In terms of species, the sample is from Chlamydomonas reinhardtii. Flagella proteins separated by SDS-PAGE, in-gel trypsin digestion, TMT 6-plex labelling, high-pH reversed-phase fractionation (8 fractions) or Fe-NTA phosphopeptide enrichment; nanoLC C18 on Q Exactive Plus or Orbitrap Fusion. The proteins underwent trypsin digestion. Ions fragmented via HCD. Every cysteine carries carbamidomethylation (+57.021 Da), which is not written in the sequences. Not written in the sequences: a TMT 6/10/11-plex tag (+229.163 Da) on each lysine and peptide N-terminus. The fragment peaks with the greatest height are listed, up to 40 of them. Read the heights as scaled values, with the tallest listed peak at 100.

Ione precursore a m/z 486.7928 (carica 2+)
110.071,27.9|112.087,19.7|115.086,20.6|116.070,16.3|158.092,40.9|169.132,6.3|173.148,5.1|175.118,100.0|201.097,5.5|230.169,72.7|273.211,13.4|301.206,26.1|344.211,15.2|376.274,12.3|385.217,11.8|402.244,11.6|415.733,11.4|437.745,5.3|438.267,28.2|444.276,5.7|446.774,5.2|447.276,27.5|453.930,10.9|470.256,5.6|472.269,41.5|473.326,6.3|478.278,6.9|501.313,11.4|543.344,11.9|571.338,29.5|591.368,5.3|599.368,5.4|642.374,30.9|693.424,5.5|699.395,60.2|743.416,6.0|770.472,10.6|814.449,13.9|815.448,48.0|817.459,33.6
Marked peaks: 175.118 y1, 402.244 y4, 501.313 y5, 344.211 b1, 472.269 b2, 571.338 b3, 642.374 b4, 699.395 b5, 158.092 y1-NH3, 385.217 y4-NH3, 444.276 a2, 543.344 a3, 478.278 p-NH3²⁺, 112.087 imm R-NH3, 230.169 cleaved tag
Best candidate: NQVAGVR
Confidence: very high
Molecular formula: C38[13C]4H74N13[15N]O12
Calculated monoisotopic mass: 971.5715 Da
Precursor mass error: -0.5 ppm
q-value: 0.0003
Protein match: Flagellar radial spoke protein 6 (RSP6, Q01657)
Observed mass: 971.571 Da